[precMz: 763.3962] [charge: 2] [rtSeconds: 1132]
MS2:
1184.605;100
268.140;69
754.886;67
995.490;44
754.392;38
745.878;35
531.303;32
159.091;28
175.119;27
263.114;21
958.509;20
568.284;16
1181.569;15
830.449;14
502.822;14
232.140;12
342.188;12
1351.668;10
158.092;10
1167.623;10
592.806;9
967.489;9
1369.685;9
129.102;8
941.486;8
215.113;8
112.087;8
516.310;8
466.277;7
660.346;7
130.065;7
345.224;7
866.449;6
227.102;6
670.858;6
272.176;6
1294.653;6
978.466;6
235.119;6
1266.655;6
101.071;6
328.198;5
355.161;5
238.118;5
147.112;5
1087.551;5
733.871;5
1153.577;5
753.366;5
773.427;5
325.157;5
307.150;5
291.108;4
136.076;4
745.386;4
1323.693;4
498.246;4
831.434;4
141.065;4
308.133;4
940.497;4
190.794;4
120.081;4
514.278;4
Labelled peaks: 175.119 = y1 | 232.140 = y2 | 345.224 = y3 | 531.303 = y4 | 660.346 = y5 | 773.427 = y6 | 830.449 = y7 | 958.509 = y8 | 1087.551 = y9 | 1184.605 = y10 | 592.806 = y10^2 | 670.858 = y11^2 | 342.188 = b2 | 568.284 = b4 | 753.366 = b6 | 866.449 = b7 | 995.490 = b8 | 498.246 = b8^2 | 1181.569 = b9 | 1294.653 = b10 | 1351.668 = b11 | 215.113 = y2-NH3 | 328.198 = y3-NH3 | 514.278 = y4-NH3 | 940.497 = y8-H2O | 941.486 = y8-NH3 | 978.466 = b8-NH3 | 158.092 = a1 | 967.489 = a8 | 1153.577 = a9 | 1266.655 = a10 | 754.392 = precursor-H2O^2 | 754.886 = precursor-NH3^2 | 227.102 = int. PE | 355.161 = int. PEQ | 101.071 = immonium Q | 112.087 = immonium R-NH3 | 159.091 = immonium W
Proposed peptides: {"[+57.0215]-QRPEQGLEWIGR": 0.85}
Calculated monoisotopic mass: 1524.7797 Da
Bond coverage: 11 of 11
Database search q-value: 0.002

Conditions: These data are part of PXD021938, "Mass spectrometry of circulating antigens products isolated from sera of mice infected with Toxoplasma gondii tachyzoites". Experimental condition: organism: Mus musculus infected with Toxoplasma gondii; material: serum; treatment: infection with T. gondii RH tachyzoites; time: 60 h post-infection; extract: immunoprecipitation with anti-ESA mouse serum, SDS-PAGE. Peptides were generated by digestion with trypsin. The measurements were made on Q Exactive HF.